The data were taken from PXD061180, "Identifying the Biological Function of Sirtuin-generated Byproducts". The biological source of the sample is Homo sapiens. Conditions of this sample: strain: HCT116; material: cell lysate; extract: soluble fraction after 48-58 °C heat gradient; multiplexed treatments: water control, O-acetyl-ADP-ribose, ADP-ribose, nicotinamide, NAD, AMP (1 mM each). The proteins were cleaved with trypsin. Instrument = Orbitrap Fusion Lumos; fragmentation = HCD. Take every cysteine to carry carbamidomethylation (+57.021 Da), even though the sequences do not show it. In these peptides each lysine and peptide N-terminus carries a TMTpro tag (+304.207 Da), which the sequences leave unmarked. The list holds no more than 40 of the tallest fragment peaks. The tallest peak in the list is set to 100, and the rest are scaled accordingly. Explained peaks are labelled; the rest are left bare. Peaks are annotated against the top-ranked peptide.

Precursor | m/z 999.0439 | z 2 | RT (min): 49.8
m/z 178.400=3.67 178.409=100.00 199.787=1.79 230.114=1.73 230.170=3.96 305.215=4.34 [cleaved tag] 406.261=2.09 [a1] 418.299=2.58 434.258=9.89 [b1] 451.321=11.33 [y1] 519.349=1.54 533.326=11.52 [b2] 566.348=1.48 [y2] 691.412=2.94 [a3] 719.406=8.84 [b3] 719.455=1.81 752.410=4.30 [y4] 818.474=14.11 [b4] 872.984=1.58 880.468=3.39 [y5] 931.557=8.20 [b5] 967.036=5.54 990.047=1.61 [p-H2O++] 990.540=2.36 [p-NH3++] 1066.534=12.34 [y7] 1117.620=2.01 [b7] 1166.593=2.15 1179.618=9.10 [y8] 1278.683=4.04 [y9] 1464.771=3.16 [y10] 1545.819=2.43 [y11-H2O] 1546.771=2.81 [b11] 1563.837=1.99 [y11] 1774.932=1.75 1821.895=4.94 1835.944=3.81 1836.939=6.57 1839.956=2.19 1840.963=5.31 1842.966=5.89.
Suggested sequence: EVWVIGEQGEDK (near certain)
Mods: only the fixed ones
Chemical formula: C77[13C]14H143N17[15N]4O28
Theoretical neutral mass: 1996.0763 Da
Precursor error: -1.5 ppm
Bonds covered: 9 of 11
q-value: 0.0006
Source protein: Ubiquitin-conjugating enzyme E2 variant 3 (UEVLD, Q8IX04)
Location: 342-353
Taxon: Homo sapiens
Order not fixed by the main ion series: G6-E7, G9-E10